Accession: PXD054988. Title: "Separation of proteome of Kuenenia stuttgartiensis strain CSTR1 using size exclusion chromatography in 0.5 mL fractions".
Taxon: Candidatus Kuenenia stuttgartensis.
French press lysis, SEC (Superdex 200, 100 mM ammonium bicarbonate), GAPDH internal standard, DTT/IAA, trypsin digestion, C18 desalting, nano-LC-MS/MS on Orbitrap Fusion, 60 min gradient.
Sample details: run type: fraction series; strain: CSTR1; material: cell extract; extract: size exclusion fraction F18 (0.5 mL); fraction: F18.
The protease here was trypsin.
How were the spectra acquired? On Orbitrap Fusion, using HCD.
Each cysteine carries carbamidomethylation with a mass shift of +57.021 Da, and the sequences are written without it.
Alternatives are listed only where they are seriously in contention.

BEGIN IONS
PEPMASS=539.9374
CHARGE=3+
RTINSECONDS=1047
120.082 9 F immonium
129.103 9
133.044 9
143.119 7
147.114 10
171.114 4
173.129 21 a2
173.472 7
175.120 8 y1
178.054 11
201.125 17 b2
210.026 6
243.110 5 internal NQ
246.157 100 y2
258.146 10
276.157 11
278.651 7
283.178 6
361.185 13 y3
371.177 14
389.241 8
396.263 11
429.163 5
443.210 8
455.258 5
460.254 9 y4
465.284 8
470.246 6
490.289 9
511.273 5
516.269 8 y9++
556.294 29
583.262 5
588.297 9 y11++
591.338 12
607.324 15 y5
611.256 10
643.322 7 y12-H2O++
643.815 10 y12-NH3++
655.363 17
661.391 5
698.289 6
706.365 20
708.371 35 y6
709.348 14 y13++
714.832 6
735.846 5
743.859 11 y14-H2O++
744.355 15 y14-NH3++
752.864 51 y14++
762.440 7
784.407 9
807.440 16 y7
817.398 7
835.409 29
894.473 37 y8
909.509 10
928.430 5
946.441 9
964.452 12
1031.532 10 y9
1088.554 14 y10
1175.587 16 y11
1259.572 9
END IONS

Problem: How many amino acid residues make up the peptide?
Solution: Number of residues: 15.

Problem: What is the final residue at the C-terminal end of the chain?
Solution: Arginine (R)

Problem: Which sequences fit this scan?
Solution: ISNQSGHSVTFVDAR
Estimated confidence: 99%
Next best: none in contention

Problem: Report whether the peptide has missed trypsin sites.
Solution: None were missed.

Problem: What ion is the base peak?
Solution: m/z 246.157 corresponds to y2, i.e. the last 2 residues (AR), charge 1+.

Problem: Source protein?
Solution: Hydrazine synthase subunit beta (kuste2859, Q1Q0T4, Kuenenia stuttgartiensis), residues 63 to 77 (shared; other genes: 2).

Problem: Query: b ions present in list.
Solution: b2.